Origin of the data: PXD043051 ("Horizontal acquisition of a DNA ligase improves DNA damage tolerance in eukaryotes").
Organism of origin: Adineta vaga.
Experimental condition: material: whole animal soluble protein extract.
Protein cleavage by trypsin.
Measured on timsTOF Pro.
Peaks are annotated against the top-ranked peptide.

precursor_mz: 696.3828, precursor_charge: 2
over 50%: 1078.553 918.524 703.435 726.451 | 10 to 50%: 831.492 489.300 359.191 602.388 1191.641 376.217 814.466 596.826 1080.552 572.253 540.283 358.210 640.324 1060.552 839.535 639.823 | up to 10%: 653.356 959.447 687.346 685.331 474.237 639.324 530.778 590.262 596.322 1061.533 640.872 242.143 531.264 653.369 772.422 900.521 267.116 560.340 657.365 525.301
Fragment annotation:
ion	m/z
y3 +QTK	376.217
y4 +L	489.300
y5 +L	602.388
y6 +T	703.435
y7 +Q	831.492
y8 +S	918.524
y10 +VC(+71.04)	1191.641
y10²⁺	596.322
b4	474.237
y3-H2O	358.210
y3-NH3	359.191
y7-NH3	814.466
y8-H2O	900.521
Ranked matches:
* SLVC(+71.04)SQTLLQTK	favoured, 75%